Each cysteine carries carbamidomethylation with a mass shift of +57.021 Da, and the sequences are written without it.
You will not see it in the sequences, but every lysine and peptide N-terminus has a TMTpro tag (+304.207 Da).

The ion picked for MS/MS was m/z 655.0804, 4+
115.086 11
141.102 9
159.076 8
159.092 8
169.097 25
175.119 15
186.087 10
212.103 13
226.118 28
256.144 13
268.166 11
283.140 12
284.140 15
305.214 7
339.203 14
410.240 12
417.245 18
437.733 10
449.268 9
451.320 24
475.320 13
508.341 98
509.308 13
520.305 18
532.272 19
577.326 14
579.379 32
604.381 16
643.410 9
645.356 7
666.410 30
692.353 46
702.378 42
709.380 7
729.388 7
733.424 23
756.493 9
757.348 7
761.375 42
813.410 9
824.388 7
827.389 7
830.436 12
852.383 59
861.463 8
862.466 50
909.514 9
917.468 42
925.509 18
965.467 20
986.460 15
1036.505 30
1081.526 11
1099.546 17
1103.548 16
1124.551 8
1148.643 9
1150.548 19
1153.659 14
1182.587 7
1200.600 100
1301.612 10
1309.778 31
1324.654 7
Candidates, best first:
- GSAGDCLANPAVPWSQGIDIER | 0.99
Modified residues: only the fixed ones; Precursor error: -0.1 ppm; Intensity explained: 52%; Observed mass: 2616.292 Da
Fragment ions:
115.086 11 unknown
141.102 9 internal PA-CO
159.076 8 internal SA
159.092 8 imm. W
169.097 25 internal PA
175.119 15 y1
186.087 10 internal AN
212.103 13 internal NP
226.118 28 unknown
256.144 13 internal PW-CO
268.166 11 internal PAV
283.140 12 internal ANP
284.140 15 internal PW
305.214 7 tag ion
339.203 14 unknown
410.240 12 unknown
417.245 18 y3
437.733 10 unknown
449.268 9 b2
451.320 24 unknown
475.320 13 unknown
508.341 98 unknown
509.308 13 unknown
520.305 18 b3
532.272 19 y4
577.326 14 b4
579.379 32 unknown
604.381 16 unknown
643.410 9 unknown
645.356 7 y5
666.410 30 unknown
692.353 46 b5
702.378 42 y6
709.380 7 unknown
729.388 7 unknown
733.424 23 unknown
756.493 9 unknown
757.348 7 unknown
761.375 42 unknown
813.410 9 y7-NH3
824.388 7 a6
827.389 7 unknown
830.436 12 y7
852.383 59 b6
861.463 8 unknown
862.466 50 unknown
909.514 9 unknown
917.468 42 y8
925.509 18 unknown
965.467 20 b7
986.460 15 unknown
1036.505 30 b8
1081.526 11 unknown
1099.546 17 unknown
1103.548 16 y9
1124.551 8 unknown
1148.643 9 unknown
1150.548 19 b9
1153.659 14 unknown
1182.587 7 y10-H2O
1200.600 100 y10
1301.612 10 b11-NH3
1309.778 31 unknown
1324.654 7 unknown

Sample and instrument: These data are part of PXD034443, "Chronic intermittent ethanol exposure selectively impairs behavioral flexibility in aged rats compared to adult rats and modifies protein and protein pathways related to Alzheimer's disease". The origin of the sample is Rattus norvegicus. Sample details: material: hippocampus; time: young adult (8 weeks old at start); tmt mix: ethanol gavage and water gavage rats; fraction: 20. Proteins were proteolysed with trypsin. Acquired on Q Exactive HF.